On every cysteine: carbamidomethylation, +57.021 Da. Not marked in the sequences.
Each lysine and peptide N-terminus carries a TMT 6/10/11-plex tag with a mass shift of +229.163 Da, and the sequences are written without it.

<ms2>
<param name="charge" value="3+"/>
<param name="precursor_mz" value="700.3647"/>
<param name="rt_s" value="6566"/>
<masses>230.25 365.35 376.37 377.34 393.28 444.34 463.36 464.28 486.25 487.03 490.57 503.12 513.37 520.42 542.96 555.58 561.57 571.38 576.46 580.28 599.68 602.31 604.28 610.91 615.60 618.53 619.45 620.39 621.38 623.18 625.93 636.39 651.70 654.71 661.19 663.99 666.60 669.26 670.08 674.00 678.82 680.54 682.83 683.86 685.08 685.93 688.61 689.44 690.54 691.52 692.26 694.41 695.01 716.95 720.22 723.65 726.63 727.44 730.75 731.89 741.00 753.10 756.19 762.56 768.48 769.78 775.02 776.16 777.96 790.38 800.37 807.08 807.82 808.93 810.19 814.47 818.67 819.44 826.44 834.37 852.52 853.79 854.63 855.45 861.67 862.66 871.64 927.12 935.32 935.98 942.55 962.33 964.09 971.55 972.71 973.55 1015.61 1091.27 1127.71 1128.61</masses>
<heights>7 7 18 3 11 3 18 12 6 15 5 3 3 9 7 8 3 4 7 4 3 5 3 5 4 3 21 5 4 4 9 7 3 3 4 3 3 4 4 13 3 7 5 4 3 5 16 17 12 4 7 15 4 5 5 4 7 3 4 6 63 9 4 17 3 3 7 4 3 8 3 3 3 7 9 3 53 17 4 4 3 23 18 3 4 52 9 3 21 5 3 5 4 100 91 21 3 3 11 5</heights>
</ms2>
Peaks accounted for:
mz,ion
376.37,y1
377.34,y1 isotope
393.28,b1
486.25,y8(2+)
520.42,y3
619.45,y4
694.41,prec-18(3+)
741.00,b12(2+)
790.38,b13(2+)
818.67,y14(2+)
852.52,b6
853.79,y15(2+) or b15-18(2+)
862.66,b15(2+)
971.55,y8
1015.61,b7
Best match: YAPSGFYIASGDVSGK + a sodium ion in place of a proton (+21.982 Da) (site open)
Est. probability: 90%
Protein: WD repeat-containing protein 1 (WDR1, O75083)
Residues: 66-81

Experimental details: Species: Homo sapiens. Proteolysis: trypsin. Fragmentation: CID; instrument: Orbitrap Fusion Lumos. Expect fragment mass errors of up to 0.5 m/z.